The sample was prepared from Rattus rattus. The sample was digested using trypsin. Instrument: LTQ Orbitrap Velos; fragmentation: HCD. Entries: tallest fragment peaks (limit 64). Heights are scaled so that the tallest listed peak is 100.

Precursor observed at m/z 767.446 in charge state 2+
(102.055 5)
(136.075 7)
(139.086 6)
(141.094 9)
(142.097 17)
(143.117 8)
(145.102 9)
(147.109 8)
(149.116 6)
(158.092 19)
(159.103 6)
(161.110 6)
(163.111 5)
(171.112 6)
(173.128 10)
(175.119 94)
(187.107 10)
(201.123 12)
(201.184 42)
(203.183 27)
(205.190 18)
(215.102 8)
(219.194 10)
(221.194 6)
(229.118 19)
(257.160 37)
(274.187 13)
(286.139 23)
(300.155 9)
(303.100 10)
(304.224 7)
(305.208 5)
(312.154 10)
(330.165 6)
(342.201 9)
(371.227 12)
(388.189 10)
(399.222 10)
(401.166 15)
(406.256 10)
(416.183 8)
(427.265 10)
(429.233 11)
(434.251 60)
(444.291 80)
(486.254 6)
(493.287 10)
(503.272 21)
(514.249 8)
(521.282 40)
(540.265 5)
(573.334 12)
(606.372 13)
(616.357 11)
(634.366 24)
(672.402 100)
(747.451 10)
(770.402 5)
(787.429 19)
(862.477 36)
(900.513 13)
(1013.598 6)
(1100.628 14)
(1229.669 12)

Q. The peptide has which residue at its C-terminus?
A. Arginine, i.e. R.

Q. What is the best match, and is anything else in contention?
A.
* (itraq8)-ESIIDVEGIVR (highly likely)

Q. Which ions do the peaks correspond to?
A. 102.055 imm E | 143.117 int(GI-CO) | 158.092 y(1)-NH3 | 171.112 int(GI) | 173.128 int(SI-CO) | 175.119 y(1) | 187.107 int(DV-CO) | 201.123 int(SI) | 215.102 int(DV) | 229.118 int(ID) | 257.160 y(2)-NH3 | 274.187 y(2) | 286.139 int(VEG) | 300.155 int(EGI) | 305.208 tag ion | 342.201 int(IID) | 399.222 int(VEGI) | 401.166 int(DVEG) | 406.256 a(1) | 427.265 y(4)-NH3 | 429.233 int(SIID) | 434.251 b(1) | 444.291 y(4) | 493.287 a(2) | 503.272 b(2)-H2O | 521.282 b(2) | 573.334 y(5) | 606.372 a(3) | 616.357 b(3)-H2O | 634.366 b(3) | 672.402 y(6) | 747.451 b(4) | 770.402 y(7)-NH3 | 787.429 y(7) | 862.477 b(5) | 900.513 y(8) | 1013.598 y(9) | 1100.628 y(10)

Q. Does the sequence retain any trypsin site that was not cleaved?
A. No missed sites.

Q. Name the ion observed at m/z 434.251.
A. You are looking at b(1) at m/z 434.251, which corresponds to the first residue (E), charge 1+.